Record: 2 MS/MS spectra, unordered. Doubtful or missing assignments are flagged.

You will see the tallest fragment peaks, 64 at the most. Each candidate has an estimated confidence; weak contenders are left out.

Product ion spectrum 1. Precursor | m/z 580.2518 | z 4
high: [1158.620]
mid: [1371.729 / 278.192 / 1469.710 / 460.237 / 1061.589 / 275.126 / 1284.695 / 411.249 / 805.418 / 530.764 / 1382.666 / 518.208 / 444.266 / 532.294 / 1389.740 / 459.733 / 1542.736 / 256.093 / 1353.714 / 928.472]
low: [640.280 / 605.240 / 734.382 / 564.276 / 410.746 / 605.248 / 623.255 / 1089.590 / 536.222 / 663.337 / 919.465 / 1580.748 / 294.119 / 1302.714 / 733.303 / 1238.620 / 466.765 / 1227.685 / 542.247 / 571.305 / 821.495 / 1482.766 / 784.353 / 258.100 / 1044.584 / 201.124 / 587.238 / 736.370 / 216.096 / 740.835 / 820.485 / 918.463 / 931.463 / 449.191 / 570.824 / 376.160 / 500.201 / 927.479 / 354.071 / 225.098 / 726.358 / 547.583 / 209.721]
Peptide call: HHSSSSQSGSSIQR[+6.0201]HS[+79.9663]PS[+79.9663]PR[+6.0201]
Conf.: 0.65
Alternatives: HHSSSSQSGSS[+79.9663]IQR[+6.0201]HSPS[+79.9663]PR[+6.0201] (prob. 0.25); HHSSSSQSGS[+79.9663]SIQR[+6.0201]HSPS[+79.9663]PR[+6.0201] (prob. 0.10)
The fragments leave the site open.
Protein: Zinc finger CCCH domain-containing protein 13 (ZC3H13, Q5T200)
Assigned peaks for the first candidate: 216.096 b(4)-H2O++ | 225.098 b(4)++ | 275.126 b(2)+ | 278.192 y(2)+ | 376.160 b(7)++ | 444.266 y(4)-H3PO4+ | 449.191 b(4)+ | 518.208 b(5)-H2O+ | 536.222 b(5)+ | 542.247 y(4)+ | 605.240 b(6)-H2O+ | 623.255 b(6)+ | 663.337 y(11)-H3PO4++ | 733.303 b(7)-H2O+ | 740.835 y(12)++ | 784.353 y(13)++ | 1238.620 y(10)-H3PO4+ | 1382.666 y(12)-H3PO4+ | 1469.710 y(13)-H3PO4+

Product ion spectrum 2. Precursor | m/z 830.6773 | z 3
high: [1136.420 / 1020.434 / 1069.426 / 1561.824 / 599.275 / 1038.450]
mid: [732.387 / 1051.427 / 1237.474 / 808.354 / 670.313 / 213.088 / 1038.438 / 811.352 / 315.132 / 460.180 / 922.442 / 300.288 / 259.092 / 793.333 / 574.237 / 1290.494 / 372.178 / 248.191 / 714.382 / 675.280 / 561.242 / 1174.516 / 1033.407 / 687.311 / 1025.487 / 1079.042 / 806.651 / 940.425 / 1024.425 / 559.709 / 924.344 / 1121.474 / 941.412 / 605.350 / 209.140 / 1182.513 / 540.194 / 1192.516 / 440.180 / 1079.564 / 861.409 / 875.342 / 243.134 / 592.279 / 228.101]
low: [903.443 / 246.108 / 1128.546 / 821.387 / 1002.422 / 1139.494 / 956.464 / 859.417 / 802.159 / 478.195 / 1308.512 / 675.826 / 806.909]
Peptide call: SASSYSDIEEIATPDS[+79.9663]SAPSS[+79.9663]PK[+4.0251]
Conf.: 0.45
Alternatives: SASSYSDIEEIATPDSS[+79.9663]APSS[+79.9663]PK[+4.0251] (prob. 0.30); SASSYSDIEEIATPDS[+79.9663]SAPS[+79.9663]SPK[+4.0251] (prob. 0.10); anything else (prob. 0.15)
The fragments leave the site open.
Protein: Neuron navigator 1 (NAV1, Q8NEY1)
Assigned peaks for the first candidate: 213.088 int. PD | 228.101 b(3)-H2O+ | 243.134 int. IE | 246.108 b(3)+ | 248.191 y(2)+ | 259.092 int. EE | 315.132 b(4)-H2O+ | 372.178 int. IEE | 478.195 b(5)-H2O+ | 559.709 y(10)-H2O++ | 599.275 y(5)+ | 670.313 y(6)+ | 793.333 b(8)-H2O+ | 811.352 b(8)+ | 924.344 y(8)+ | 1038.450 y(10)-H3PO4+ | 1051.427 b(10)-H2O+ | 1069.426 b(10)+ | 1136.420 y(10)+ | 1139.494 y(11)-H3PO4+ | 1182.513 b(11)+ | 1237.474 y(11)+ | 1290.494 y(12)-H2O+ | 1308.512 y(12)+

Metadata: The biological source of the sample is Homo sapiens. SDS/TCEP lysis, SP3 digestion with Lys-C/trypsin, TiO2 then Fe-NTA phosphopeptide enrichment, high-pH C18 fractionation into 12 concatenated fractions; SILAC (light/medium/heavy) analysed on Q Exactive HF-X. The proteins were cleaved with trypsin. Which instrument? Q Exactive HF-X. Note that fragments of known charge are reported as if singly charged.